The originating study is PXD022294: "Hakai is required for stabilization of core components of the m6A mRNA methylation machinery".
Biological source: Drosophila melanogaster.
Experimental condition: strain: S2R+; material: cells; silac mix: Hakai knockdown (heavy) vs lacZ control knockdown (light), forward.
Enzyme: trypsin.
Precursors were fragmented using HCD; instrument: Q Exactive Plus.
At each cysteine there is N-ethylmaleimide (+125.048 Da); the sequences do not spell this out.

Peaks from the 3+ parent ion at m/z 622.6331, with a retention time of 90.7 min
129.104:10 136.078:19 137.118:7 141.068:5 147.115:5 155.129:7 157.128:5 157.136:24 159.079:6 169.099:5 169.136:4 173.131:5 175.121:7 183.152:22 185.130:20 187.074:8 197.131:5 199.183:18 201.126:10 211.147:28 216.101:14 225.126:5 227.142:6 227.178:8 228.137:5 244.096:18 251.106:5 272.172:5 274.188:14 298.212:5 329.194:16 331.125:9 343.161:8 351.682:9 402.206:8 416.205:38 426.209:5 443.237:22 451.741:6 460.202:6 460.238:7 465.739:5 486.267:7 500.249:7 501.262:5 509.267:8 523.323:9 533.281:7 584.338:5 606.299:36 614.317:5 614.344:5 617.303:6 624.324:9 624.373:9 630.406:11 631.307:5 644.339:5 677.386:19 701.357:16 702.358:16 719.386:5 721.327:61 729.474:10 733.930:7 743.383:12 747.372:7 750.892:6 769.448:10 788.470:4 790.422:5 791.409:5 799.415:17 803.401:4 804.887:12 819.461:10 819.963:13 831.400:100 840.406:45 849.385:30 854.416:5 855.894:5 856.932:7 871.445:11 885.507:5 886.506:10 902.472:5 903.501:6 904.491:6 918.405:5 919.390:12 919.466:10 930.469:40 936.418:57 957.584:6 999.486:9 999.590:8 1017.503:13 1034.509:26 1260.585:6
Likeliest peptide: [Acetyl]-IFRQDEVSQDYNGPR, probability 0.75
Fragment matches: {"831.400": "b6+", "721.327": "y6+", "936.418": "y8+", "930.469": "b7+", "416.205": "b6++", "606.299": "y5+", "849.385": "y7+", "443.237": "y4+", "136.078": "imm(Y)", "702.358": "b5+", "329.194": "y3+", "1017.503": "b8+", "919.390": "y8-NH3+", "351.682": "b5++", "331.125": "internal-SQD", "999.486": "b8-H2O+", "500.249": "b8-H2O++", "175.121": "y1+", "1260.585": "b10+", "460.202": "y8-NH3++", "465.739": "b7++", "902.472": "a7+", "272.172": "y2+", "426.209": "y4-NH3+", "855.894": "y14++", "918.405": "y8-H2O+", "803.401": "a6+"}